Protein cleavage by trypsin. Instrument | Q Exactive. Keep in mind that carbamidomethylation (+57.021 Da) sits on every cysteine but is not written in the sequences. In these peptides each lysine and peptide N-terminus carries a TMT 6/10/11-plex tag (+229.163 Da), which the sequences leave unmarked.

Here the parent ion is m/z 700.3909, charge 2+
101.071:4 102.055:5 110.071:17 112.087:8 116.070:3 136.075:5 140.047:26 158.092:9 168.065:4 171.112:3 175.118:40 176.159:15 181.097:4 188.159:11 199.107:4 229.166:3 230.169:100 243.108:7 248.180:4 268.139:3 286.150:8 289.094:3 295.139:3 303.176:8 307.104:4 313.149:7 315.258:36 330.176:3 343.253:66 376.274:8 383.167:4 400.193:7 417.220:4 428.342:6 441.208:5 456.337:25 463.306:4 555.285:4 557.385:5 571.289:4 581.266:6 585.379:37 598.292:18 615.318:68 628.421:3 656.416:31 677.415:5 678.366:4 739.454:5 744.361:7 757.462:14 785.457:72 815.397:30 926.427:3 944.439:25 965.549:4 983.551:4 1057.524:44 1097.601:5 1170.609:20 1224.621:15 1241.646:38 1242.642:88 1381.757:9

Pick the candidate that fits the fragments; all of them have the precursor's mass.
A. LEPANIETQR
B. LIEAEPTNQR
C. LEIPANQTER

B
Counting the matched b and y ions gives 5 for A, 15 for B and 5 for C.

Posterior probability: 99%
Fragment assignments: 101.071 is imm Q; 102.055 is imm E; 112.087 is imm R-NH3; 158.092 is y1-NH3; 171.112 is int(PT-CO); 175.118 is y1; 181.097 is int(PT-H2O); 199.107 is int(PT); 230.169 is intact tag; 243.108 is int(NQ); 286.150 is y2-NH3; 295.139 is int(PTN-H2O); 303.176 is y2; 313.149 is int(PTN); 315.258 is a1; 343.253 is b1; 400.193 is y3-NH3; 417.220 is y3; 428.342 is a2; 441.208 is int(PTNQ); 456.337 is b2; 557.385 is a3; 585.379 is b3; 598.292 is y5-NH3; 615.318 is y5; 628.421 is a4; 656.416 is b4; 744.361 is y6; 757.462 is a5; 785.457 is b5; 815.397 is y7; 926.427 is y8-H2O; 944.439 is y8; 965.549 is b7-H2O; 983.551 is b7; 1057.524 is y9; 1097.601 is b8